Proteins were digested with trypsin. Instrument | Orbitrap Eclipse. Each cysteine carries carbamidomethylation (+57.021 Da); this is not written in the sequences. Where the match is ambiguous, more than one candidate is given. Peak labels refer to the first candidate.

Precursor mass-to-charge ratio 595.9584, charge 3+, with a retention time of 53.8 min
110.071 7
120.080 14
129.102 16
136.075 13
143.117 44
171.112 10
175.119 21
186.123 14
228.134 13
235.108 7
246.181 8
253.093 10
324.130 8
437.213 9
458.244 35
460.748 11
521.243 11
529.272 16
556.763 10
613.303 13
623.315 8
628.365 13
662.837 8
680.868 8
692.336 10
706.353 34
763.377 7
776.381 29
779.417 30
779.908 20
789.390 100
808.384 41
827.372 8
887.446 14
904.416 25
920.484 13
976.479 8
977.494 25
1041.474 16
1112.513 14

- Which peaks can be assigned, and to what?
  175.119 is y1 +R, 529.272 is y5, 692.336 is y6 +Y, 789.390 is y7 +P, 904.416 is y8 +D, 1041.474 is y9 +H, 521.243 is y9(2+), 1112.513 is y10 +A, 556.763 is y10(2+), 613.303 is y11(2+) +I, 662.837 is y12(2+) +V, 706.353 is y13(2+) +S, 808.384 is y15(2+) +GM[Oxidation], 171.112 is b2 +GL, 228.134 is b3 +G, 776.381 is y15-CH4SO(2+), 143.117 is a2, 235.108 is internal YA, 253.093 is internal HD, 324.130 is internal AHD, 437.213 is internal IAHD, 110.071 is immonium H, 136.075 is immonium Y

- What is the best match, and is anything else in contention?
  #1 GLGM[Oxidation]SVIAHDPYAPADR, probability 99%

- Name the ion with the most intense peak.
  Ion y7 is the peak at m/z 789.390: the last 7 residues (PYAPADR), charge 1+.

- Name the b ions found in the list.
  b2 and b3.

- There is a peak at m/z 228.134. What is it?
  For m/z 228.134, the assignment is b3: the first 3 residues (GLG), charge 1+.

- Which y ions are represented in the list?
  y1, y5, y6, y7, y8, y9, y10, y11, y12, y13 and y15.